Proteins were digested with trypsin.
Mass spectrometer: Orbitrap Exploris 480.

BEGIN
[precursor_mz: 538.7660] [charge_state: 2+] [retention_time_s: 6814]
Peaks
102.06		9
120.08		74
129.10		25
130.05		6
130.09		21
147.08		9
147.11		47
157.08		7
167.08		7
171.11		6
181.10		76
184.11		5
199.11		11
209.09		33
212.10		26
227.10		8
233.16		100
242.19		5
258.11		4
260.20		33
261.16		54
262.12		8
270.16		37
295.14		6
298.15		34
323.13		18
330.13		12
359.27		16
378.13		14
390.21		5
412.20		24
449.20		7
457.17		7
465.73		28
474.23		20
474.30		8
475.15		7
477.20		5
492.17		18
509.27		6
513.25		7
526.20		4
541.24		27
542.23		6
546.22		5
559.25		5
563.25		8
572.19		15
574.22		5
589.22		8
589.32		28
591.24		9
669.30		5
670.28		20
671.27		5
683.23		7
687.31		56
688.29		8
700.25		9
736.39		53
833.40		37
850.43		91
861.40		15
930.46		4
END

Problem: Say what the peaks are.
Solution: 102.06: a1; 120.08: imm. F; 129.10: y1-H2O; 130.05: b1; 130.09: y1-NH3; 147.11: y1; 184.11: internal PN-CO; 199.11: a2; 209.09: b2-H2O; 212.10: internal PN; 227.10: b2; 242.19: y2-H2O; 260.20: y2; 262.12: internal NF; 323.13: b3-H2O; 330.13: internal DDV; 359.27: y3; 378.13: internal FDD; 465.73: y8-NH3 2+; 477.20: internal FDDV; 492.17: internal NFDD; 589.22: internal PNFDD; 589.32: y5; 688.29: internal PNFDDV; 700.25: b6-H2O; 736.39: y6; 833.40: y7-NH3; 850.43: y7; 930.46: y8-NH3

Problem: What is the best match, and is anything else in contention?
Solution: (+27.99)-TPNFDDVLK
Confidence in the match: 85%

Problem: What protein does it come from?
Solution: Cytochrome b-c1 complex subunit Rieske, mitochondrial (RIP1, P08067), residues 36 to 44.

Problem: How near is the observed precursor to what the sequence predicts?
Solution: -1.1 ppm, based on a calculated m/z of 538.7666.